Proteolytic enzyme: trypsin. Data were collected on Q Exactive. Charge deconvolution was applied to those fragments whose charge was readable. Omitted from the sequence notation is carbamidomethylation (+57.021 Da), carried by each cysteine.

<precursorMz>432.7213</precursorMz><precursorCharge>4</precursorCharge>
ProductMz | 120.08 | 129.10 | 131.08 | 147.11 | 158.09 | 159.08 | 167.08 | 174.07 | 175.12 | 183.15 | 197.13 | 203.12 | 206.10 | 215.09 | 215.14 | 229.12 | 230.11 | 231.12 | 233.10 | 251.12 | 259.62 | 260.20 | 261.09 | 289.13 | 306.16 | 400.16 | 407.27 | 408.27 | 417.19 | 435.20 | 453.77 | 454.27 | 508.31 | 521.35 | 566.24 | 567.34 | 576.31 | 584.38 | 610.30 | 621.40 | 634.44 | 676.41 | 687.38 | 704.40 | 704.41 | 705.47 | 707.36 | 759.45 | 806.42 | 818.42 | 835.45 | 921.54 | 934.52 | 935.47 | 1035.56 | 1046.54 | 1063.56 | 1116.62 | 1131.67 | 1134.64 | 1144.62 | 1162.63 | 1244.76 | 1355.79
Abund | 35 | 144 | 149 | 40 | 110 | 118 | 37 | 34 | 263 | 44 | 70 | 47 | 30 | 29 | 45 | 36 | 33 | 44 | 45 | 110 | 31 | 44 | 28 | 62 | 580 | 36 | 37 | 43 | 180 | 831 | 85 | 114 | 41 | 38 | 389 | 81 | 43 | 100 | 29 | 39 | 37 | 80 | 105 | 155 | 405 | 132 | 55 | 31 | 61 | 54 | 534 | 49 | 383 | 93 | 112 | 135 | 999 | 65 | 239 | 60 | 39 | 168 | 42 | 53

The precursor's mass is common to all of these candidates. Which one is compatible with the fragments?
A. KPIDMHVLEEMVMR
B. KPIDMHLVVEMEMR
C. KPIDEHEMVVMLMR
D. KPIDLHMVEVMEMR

Choose D, KPIDLHMVEVMEMR.

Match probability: 0.99
Interpreted peaks: y(1) = 175.12; y(2) = 306.16; y(3) = 435.20; y(4) = 566.24; b(4) = 454.27; b(6) = 704.41; b(7) = 835.45; b(8) = 934.52; b(9) = 1063.56; b(10) = 1162.63; y(1)-NH3 = 158.09; y(2)-NH3 = 289.13; y(3)-H2O = 417.19; b(6)-NH3 = 687.38; b(7)-NH3 = 818.42; b(9)-NH3 = 1046.54; b(10)-H2O = 1144.62; a(6) = 676.41; a(9) = 1035.56; a(10) = 1134.64; int. MV-CO = 203.12; int. ID = 229.12; int. MV = 231.12; int. ME-CO = 233.10; int. ME = 261.09; int. PIDLH = 576.31; int. PIDLHM = 707.36